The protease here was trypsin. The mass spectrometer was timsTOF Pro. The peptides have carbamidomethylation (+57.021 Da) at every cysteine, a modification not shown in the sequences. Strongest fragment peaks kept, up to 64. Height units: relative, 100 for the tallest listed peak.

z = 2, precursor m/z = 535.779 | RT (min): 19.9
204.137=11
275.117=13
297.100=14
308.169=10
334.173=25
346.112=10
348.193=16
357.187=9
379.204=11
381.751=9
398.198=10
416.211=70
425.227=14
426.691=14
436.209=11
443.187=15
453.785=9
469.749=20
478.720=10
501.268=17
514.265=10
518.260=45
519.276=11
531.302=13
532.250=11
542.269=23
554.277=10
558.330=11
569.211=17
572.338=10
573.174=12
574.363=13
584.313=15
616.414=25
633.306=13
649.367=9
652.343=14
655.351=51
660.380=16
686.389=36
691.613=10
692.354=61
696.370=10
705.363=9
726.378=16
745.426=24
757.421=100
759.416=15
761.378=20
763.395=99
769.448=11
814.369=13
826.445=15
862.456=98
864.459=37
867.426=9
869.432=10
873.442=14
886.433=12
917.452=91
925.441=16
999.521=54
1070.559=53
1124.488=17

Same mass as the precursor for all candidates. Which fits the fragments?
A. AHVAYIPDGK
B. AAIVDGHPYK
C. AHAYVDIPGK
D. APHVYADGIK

Result: A, AHVAYIPDGK. Count the b and y ions that match: 11 for A, 1 for B, 5 for C and 1 for D.

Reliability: 0.99
Annotation:
- 204.137: y2
- 308.169: b3
- 334.173: int. VAY
- 379.204: b4
- 398.198: y4-H2O
- 416.211: y4
- 542.269: b5
- 655.351: b6
- 692.354: y6
- 763.395: y7
- 862.456: y8
- 867.426: b8
- 999.521: y9
- 1070.559: precursor